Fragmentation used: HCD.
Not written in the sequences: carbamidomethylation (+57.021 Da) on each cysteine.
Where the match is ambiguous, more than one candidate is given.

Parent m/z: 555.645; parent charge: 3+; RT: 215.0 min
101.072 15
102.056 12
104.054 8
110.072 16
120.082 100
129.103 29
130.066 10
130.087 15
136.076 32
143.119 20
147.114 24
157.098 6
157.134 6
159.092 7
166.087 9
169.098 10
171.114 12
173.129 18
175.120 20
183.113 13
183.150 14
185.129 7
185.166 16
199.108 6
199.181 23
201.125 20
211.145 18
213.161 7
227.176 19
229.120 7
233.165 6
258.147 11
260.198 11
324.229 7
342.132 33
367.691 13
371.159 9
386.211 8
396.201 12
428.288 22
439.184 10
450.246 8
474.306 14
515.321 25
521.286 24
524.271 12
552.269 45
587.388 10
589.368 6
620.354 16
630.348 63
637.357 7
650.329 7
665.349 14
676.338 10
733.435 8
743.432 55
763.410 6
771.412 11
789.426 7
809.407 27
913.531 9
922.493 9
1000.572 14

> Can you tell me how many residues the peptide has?
It has 16 residues.

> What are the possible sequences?
PEDPLLSGLLDSPALK
ID confidence: high, 99%

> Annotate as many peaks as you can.
102.056 → Imm-E
129.103 → y1-H2O
130.087 → y1-NH3
147.114 → y1
199.108 → a2
258.147 → int. LSG
260.198 → y2
324.229 → int. PLL
342.132 → b3
371.159 → int. DSPA
428.288 → y4
439.184 → b4
515.321 → y5
524.271 → a5
552.269 → b5
630.348 → y6
637.357 → a6
665.349 → b6
743.432 → y7
809.407 → b8
913.531 → y9
922.493 → b9
1000.572 → y10